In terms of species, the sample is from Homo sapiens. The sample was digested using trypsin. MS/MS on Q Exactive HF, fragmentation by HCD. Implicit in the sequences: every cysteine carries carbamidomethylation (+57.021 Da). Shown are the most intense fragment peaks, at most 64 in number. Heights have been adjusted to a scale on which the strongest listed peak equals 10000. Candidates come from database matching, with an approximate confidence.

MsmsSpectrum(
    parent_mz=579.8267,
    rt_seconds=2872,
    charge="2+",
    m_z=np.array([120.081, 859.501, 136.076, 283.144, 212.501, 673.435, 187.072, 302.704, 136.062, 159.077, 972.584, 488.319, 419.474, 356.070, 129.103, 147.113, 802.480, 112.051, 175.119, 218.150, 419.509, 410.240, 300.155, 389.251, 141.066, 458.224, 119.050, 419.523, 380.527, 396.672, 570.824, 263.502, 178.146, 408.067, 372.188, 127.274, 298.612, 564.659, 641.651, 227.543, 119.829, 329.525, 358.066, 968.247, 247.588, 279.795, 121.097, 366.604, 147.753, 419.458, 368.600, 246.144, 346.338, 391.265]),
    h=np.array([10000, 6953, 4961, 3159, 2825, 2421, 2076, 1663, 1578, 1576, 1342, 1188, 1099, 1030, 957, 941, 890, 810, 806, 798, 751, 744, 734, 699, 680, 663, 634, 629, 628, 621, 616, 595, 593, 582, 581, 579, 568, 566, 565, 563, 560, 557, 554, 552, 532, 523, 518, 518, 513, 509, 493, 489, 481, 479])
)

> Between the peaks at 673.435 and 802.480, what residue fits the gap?
Spacing 129.045 -> glutamate (E), residue mass 129.043.

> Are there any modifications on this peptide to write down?
No reportable modification.

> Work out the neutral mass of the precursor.
Evaluating 2 × (m/z − 1.00728) gives 1157.639 Da.

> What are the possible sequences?
* DAIGEGKVTLR, high

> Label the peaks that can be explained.
175.119 [y1] | 389.251 [y3] | 488.319 [y4] | 673.435 [y6] | 802.480 [y7] | 859.501 [y8] | 972.584 [y9] | 187.072 [b2] | 300.155 [b3] | 159.077 [a2] | 570.824 [precursor-H2O 2+] | 372.188 [int(GEGK)]